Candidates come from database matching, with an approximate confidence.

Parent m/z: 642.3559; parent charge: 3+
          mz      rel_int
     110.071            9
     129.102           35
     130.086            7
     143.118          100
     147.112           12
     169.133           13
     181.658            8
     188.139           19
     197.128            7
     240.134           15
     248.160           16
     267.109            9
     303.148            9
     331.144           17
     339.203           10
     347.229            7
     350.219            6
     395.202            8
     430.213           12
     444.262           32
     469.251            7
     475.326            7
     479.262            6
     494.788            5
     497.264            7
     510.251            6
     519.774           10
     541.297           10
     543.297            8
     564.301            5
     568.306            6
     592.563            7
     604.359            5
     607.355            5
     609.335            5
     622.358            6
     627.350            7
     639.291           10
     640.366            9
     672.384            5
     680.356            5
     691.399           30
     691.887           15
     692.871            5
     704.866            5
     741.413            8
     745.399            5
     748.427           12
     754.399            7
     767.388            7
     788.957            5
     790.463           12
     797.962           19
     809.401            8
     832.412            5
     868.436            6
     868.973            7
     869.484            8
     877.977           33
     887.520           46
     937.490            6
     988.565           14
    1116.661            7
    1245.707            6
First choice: (+57.02)-LC(+57.02)VLHEKTPVSEKVTK (85%)
Modifications: carbamidomethylation on the N-terminus and carbamidomethylation on C2 | Elemental formula: C84H145N23O26S | Monoisotopic mass: 1924.0452 Da | Observed mass: 1924.046 Da
Fragment ions:
110.07  imm. H
129.10  y(1)-H2O+
130.09  y(1)-NH3+
143.12  a(1)+
147.11  y(1)+
169.13  int. PV-CO
197.13  int. PV
248.16  y(2)+
267.11  int. HE
303.15  a(2)+
331.14  b(2)+
347.23  y(3)+
350.22  int. VLH
395.20  int. HEK
430.21  b(3)+
444.26  y(8)++
469.25  b(7)++
475.33  y(4)+
479.26  int. VLHE
494.79  y(9)++
510.25  int. C(+57.02)VLH
519.77  b(8)++
541.30  int. PVSEK
543.30  b(4)+
568.31  b(9)++
640.37  int. PVSEKV
680.36  b(5)+
691.40  y(6)+
691.89  y(12)++
748.43  y(13)++
788.96  y(14)-H2O++
790.46  y(7)+
797.96  y(14)++
809.40  b(6)+
868.97  y(15)-H2O++
877.98  y(15)++
887.52  y(8)+
937.49  b(7)+
988.57  y(9)+
1116.66  y(10)+
1245.71  y(11)+

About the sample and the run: Sampled organism(s): Mus musculus. Sample details: material: keratinocytes; genotype: Cre-inducible TurboID-MAP3K1 transgenic. The protease used was trypsin. Note that the data were acquired on Orbitrap Eclipse with HCD fragmentation.